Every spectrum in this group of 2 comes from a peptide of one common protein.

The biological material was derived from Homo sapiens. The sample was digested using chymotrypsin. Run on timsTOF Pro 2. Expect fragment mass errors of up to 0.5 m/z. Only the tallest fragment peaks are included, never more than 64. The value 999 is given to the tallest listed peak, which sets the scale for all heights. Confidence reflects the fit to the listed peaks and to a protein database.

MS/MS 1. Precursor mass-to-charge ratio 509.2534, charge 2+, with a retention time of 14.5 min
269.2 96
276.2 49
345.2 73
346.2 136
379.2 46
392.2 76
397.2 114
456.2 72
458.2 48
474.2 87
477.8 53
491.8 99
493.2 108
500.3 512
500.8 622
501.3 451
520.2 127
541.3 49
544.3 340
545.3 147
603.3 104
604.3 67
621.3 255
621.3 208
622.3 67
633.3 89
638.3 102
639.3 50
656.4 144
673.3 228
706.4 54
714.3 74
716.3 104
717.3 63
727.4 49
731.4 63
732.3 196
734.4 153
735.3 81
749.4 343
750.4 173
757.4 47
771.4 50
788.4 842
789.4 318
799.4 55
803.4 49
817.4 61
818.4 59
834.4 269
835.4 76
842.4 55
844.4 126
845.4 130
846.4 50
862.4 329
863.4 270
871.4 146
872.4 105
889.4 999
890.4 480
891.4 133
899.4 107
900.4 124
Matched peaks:
269.2	y2
397.2	y3
544.3	y4
673.3	y5
788.4	y6
889.4	y7
345.2	b3
474.2	b4
621.3	b5
749.4	b6
862.4	b7
379.2	y3-H2O
656.4	y5-NH3
771.4	y6-NH3
871.4	y7-H2O
456.2	b4-H2O
603.3	b5-H2O
731.4	b6-H2O
732.3	b6-NH3
844.4	b7-H2O
845.4	b7-NH3
834.4	a7
500.3	prec-H2O++
545.3	y4 M+1
750.4	b6 M+1
789.4	y6 M+1
846.4	b7-NH3 M+1
890.4	y7 M+1
Proposed sequence: KTDEFQLH
Probability correct: 0.99

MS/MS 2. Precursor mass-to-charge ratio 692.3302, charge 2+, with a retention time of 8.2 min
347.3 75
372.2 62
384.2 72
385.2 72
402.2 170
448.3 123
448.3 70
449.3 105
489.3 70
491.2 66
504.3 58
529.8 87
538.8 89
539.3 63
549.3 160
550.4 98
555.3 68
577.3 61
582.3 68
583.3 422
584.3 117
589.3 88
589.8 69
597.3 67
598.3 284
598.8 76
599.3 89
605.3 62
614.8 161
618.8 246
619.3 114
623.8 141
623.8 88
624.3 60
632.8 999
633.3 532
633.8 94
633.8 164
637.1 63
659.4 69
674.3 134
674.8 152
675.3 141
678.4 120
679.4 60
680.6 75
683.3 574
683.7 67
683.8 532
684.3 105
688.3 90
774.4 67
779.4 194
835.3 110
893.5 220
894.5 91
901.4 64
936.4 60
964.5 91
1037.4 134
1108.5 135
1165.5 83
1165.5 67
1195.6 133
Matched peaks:
347.3	y3
448.3	y4
549.3	y5
678.4	y6
779.4	y7
893.5	y8
964.5	y9
1108.5	y11
1195.6	y12
598.3	y12++
491.2	b6
605.3	b7
835.3	b9
936.4	b10
1037.4	b11
1165.5	b12
583.3	b12++
402.2	b5-H2O
688.3	b8-H2O
577.3	a7
632.8	b13++ or y13-H2O++
683.3	prec-H2O++
679.4	y6 M+1
894.5	y8 M+1
Proposed sequence: TSSGSANTETTKVT
Probability correct: 0.99

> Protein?
Non-selective voltage-gated ion channel VDAC1 (VDAC1, P21796).

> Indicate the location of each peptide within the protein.
TSSGSANTETTKVT (42-55), KTDEFQLH (174-181).

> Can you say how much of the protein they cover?
covered=22; length=283 residues; coverage=8%